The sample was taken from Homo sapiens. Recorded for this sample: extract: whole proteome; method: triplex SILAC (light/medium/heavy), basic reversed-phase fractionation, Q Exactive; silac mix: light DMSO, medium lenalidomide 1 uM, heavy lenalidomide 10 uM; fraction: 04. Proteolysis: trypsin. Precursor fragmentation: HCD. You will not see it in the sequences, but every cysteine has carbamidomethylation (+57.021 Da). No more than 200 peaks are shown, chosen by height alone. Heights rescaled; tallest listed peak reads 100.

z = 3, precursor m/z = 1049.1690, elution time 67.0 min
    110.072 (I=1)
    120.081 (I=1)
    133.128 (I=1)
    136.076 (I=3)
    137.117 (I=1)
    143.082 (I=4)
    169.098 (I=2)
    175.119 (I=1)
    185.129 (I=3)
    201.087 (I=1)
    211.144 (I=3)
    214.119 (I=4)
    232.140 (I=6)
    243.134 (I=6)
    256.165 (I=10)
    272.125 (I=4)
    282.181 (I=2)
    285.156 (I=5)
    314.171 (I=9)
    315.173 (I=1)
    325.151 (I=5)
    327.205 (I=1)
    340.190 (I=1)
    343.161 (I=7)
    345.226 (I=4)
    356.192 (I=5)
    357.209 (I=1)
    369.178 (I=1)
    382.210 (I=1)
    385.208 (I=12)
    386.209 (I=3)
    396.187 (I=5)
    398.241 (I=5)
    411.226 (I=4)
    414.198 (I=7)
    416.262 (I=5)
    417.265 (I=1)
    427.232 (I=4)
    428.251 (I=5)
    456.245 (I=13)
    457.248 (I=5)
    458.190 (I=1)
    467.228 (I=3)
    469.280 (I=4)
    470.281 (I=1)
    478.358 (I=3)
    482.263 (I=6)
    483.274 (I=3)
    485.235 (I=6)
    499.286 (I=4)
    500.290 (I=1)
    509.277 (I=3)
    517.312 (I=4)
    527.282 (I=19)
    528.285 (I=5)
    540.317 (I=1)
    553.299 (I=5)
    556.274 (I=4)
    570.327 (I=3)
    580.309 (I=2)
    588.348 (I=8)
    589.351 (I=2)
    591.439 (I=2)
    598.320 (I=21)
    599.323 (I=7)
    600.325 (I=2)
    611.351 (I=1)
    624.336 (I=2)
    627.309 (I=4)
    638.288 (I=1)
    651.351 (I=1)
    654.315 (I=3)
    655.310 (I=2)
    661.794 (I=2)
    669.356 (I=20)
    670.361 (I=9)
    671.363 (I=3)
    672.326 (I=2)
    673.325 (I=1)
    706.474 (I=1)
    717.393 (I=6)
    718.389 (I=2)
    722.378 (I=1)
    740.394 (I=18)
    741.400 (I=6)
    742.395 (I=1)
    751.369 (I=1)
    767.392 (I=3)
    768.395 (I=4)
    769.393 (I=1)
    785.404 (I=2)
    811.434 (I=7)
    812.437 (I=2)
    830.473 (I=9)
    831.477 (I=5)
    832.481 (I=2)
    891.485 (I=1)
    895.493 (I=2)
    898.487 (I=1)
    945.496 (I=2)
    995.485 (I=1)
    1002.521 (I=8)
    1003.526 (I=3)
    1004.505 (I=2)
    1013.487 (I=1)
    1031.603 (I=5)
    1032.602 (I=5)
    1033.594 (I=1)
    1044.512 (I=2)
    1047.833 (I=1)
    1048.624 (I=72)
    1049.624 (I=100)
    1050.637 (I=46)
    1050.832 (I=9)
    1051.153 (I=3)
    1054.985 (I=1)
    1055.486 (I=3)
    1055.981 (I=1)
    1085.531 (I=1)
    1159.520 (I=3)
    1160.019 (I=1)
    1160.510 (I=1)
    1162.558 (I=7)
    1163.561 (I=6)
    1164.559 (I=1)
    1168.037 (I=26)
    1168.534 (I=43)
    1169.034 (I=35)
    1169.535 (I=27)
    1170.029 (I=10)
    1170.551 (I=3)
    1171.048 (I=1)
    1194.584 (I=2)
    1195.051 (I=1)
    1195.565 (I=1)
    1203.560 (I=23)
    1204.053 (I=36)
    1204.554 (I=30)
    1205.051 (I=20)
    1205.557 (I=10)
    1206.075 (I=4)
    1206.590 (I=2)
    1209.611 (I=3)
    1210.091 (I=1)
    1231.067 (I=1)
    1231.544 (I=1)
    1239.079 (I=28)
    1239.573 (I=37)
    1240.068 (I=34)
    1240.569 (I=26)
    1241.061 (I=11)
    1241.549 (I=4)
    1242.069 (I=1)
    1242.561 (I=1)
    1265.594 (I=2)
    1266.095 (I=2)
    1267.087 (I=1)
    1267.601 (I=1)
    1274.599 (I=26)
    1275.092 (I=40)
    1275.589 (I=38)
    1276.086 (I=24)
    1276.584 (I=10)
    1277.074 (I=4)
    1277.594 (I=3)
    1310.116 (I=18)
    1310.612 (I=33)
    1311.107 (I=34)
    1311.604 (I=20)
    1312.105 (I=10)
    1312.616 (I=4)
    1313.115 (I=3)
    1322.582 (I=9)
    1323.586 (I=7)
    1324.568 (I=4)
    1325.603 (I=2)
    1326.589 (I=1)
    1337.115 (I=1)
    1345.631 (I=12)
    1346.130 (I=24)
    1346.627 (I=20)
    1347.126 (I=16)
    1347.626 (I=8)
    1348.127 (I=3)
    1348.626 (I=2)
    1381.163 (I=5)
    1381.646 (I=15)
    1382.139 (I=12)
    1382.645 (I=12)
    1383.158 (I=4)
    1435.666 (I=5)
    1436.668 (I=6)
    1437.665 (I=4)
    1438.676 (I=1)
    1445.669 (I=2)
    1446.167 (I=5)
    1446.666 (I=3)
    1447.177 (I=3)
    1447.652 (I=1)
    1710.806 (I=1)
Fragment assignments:
y1 +R	175.119
y2 +G	232.140
y3 +L	345.226
y4 +A	416.262
y5 +T	517.312
y6 +A	588.348
y7 +E	717.393
y8 +L	830.473
y9 +D	945.496
y10 +G	1002.521
y11 +C	1162.558
y12 +C	1322.582
y12++	661.794
y13 +L	1435.666
y20++	1054.985
y22++ +PE	1168.037
y23++ +A	1203.560
y24++ +A	1239.079
y25++ +A	1274.599
y26++ +A	1310.116
y27++ +A	1345.631
y28++ +A	1381.163
y29++ +E	1445.669
b2 +AA	143.082
b3 +L	256.165
b4 +E	385.208
b5 +A	456.245
b6 +A	527.282
b7 +A	598.320
b8 +A	669.356
b9 +A	740.394
b10 +A	811.434
b19	1710.806
y6-H2O	570.327
y22-NH3++	1159.520
y23-NH3++	1195.051
y25-H2O++	1265.594
y27-NH3++	1337.115
y29-H2O++	1436.668
b6-H2O	509.277
b7-H2O	580.309
b8-H2O	651.351
b9-H2O	722.378
a5	428.251
a6	499.286
AP internal	169.098
AL internal	185.129
EA internal	201.087
AAA internal	214.119
LE internal	243.134
EAA internal	272.125
AAAA internal	285.156
ALE internal	314.171
EAAA internal	343.161
AAPE internal	369.178
ALE internal 13C	315.173
b4 13C	386.209
y4 13C	417.265
b5 13C	457.248
a6 13C	500.290
b6 13C	528.285
y6 13C	589.351
b7 13C	599.323
b7 13C2	600.325
b8 13C	670.361
b8 13C2	671.363
b9 13C	741.400
b10 13C	812.437
y8 13C	831.477
y8 13C2	832.481
y10 13C	1003.526
y22-NH3++ 13C	1160.019
y11 13C	1163.561
y11 13C2	1164.559
y22++ 13C	1168.534
y22++ 13C2	1169.034
y22++ 13C3	1169.535
y23++ 13C	1204.053
y23++ 13C2	1204.554
y23++ 13C3	1205.051
y24++ 13C	1239.573
y24++ 13C2	1240.068
y24++ 13C3	1240.569
y25-H2O++ 13C	1266.095
y25++ 13C	1275.092
y25++ 13C2	1275.589
y25++ 13C3	1276.086
y26++ 13C	1310.612
y26++ 13C2	1311.107
y26++ 13C3	1311.604
y12 13C	1323.586
y27++ 13C	1346.130
y27++ 13C2	1346.627
y27++ 13C3	1347.126
y29++ 13C	1446.167
y29++ 13C2	1446.666
y29++ 13C3	1447.177
Call: AALEAAAAAAPERGGGSCVLCCGDLEATALGR
ID confidence: near certain, 99%
PTMs: only the fixed ones; Elemental formula: C127H213N41O46S3; Calculated monoisotopic mass: 3144.4751 Da; Precursor mass error: +3.2 ppm; Source protein: E3 ubiquitin-protein ligase ZNF598 (ZNF598, Q86UK7); Taxon: Homo sapiens; Order not shown by the fragments: P11-E12, R13-V19